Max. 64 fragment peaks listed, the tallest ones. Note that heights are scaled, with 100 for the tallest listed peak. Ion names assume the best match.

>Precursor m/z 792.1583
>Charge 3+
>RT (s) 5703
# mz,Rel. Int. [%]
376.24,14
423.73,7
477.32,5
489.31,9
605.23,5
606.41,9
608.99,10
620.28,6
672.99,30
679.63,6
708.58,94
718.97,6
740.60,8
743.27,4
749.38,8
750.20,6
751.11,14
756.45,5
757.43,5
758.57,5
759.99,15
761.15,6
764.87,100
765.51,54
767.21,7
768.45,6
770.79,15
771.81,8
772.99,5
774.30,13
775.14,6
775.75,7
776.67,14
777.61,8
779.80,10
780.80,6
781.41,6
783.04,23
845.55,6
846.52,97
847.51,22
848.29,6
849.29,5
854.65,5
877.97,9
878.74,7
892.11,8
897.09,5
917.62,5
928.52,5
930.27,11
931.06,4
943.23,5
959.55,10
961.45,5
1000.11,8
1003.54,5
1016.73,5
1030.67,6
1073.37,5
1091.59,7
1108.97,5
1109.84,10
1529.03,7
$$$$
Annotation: y1 376.24 | y5²⁺ 423.73 | y2 489.31 | b6²⁺ 608.99 | y3 620.28 | b7²⁺ 672.99 | b8²⁺ 708.58 | y4 749.38 | b9²⁺ 764.87 | y5 846.52 | y5 iso1 847.51 | b11²⁺ 877.97 | y6 959.55 | b13²⁺ 1000.11 | y13²⁺ 1016.73 | y7 1030.67 | b9 1529.03
Hits: {"(+229.16)-LK(+229.16)PE(+14.02)YLQALPEMLK(+229.16)": "strong, 85%"}
Modifications: a TMT 6/10/11-plex tag on the N-terminus, a TMT 6/10/11-plex tag on K2, methylation on E4 and a TMT 6/10/11-plex tag on K14
Elemental formula: C103[13C]12H191N20[15N]3O27S
Cleavages seen: 9 of 13
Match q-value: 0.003
Protein: Glutathione S-transferase Mu 2 (GSTM2, P28161)
Protein positions: 123-136

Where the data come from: Biological source: Homo sapiens. Recorded for this sample: material: formalin-fixed paraffin-embedded tumour tissue; clinical group: soft tissue sarcoma; mixed: 10 sarcoma patient samples plus pooled reference; fraction: high-pH fraction 04. Digested with trypsin. These are CID spectra acquired on Orbitrap Fusion Lumos. Expect fragment mass errors of up to 0.5 m/z.